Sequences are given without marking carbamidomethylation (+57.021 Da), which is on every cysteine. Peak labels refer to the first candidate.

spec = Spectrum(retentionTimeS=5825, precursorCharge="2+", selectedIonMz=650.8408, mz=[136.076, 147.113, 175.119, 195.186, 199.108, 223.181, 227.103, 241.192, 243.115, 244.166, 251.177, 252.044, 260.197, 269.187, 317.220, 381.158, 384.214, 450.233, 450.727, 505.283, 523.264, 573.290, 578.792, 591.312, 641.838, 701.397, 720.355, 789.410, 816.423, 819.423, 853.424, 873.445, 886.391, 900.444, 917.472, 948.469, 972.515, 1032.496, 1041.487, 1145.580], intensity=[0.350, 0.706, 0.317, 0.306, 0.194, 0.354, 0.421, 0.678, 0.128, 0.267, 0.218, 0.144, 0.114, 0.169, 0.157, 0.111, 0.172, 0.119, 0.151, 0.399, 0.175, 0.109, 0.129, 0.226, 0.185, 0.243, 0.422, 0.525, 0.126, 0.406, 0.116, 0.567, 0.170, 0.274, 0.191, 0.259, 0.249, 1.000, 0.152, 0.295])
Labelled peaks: 147.11: y1, 260.20: y2, 317.22: y3, 505.28: y5, 789.41: y7, 917.47: y8, 1032.50: y9, 1145.58: y10, 573.29: y10²⁺, 269.19: b2, 384.21: b3, 853.42: b7, 1041.49: b9, 900.44: y8-NH3, 450.73: y8-NH3²⁺, 251.18: b2-H2O, 241.19: a2, 641.84: prec-H2O²⁺
Best candidate: [+42.0106]-LLDQHFGMGLK - fairly high, 90%
PTMs: acetylation on the N-terminus
Mass error: +1.9 ppm
Explained intensity: 50%
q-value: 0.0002
Organism: Bombyx mori
Precursor neutral mass: 1299.667 Da
Residues the ladder does not order: H5-F6

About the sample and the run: In terms of species, the sample is from Bombyx mori. Sample details: material: whole animal; time: pupa, day 3 post-pupation; stage: pupa. The sample was digested using trypsin. The peptide ions were fragmented by HCD; the mass spectrometer was Orbitrap Exploris 480.